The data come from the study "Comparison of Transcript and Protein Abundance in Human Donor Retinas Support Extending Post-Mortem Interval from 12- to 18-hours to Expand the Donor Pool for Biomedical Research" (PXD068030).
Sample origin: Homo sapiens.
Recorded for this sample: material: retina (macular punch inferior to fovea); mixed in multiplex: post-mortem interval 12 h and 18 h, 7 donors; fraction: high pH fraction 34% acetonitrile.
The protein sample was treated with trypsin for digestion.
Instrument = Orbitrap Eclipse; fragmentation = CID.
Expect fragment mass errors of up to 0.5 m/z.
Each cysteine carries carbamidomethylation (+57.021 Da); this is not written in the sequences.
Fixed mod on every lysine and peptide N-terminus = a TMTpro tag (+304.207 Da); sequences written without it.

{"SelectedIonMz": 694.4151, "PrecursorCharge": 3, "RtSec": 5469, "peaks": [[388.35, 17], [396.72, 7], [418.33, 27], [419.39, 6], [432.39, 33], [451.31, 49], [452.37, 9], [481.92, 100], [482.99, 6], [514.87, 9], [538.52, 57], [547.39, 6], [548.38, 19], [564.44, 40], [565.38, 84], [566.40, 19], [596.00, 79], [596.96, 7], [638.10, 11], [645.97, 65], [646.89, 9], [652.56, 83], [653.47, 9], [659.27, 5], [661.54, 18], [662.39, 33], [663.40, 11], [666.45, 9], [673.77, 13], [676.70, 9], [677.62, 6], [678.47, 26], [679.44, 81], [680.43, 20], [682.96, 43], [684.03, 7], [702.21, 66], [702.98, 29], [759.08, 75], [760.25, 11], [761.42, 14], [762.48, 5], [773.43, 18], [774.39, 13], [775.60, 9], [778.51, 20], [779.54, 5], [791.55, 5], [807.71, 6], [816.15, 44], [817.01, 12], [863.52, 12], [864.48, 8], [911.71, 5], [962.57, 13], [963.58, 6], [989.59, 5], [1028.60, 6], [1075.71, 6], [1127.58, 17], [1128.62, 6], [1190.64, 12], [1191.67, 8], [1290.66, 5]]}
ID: IPYNAVLDLVNNK
How sure: almost certain, 99%
Modifications: only the fixed ones | Elemental formula: C83[13C]14H159N19[15N]4O26 | Monoisotopic mass: 2080.2178 Da | Precursor error: +2.7 ppm | Matched intensity: 71% | Protein match: Sulfhydryl oxidase 2 (QSOX2, Q6ZRP7) | Organism: Homo sapiens
Assigned peaks: 481.92 b6^2 | 565.38 y2 | 652.56 b9^2 | 679.44 y3 | 596.00 b8^2 | 759.08 b11^2 | 702.21 b10^2 or y10^2 | 538.52 b7^2 | 451.31 y1 | 816.15 b12^2 | 432.39 b5^2 | 662.39 y3-NH3 | 418.33 b1 | 678.47 b3 | 778.51 y4 | 680.43 y3+i | 566.40 y2+i | 548.38 y2-NH3 | 761.42 y4-NH3 | 962.57 b6 | 1190.64 b8 | 863.52 b5 | 663.40 y3-NH3+i | 452.37 y1+i | 864.48 b5+i | 1191.67 b8+i | 396.72 b4^2 | 963.58 b6+i | 547.39 y2-H2O | 419.39 b1+i | 1075.71 b7 | 989.59 y6-NH3 | 762.48 y4-NH3+i | 779.54 y4+i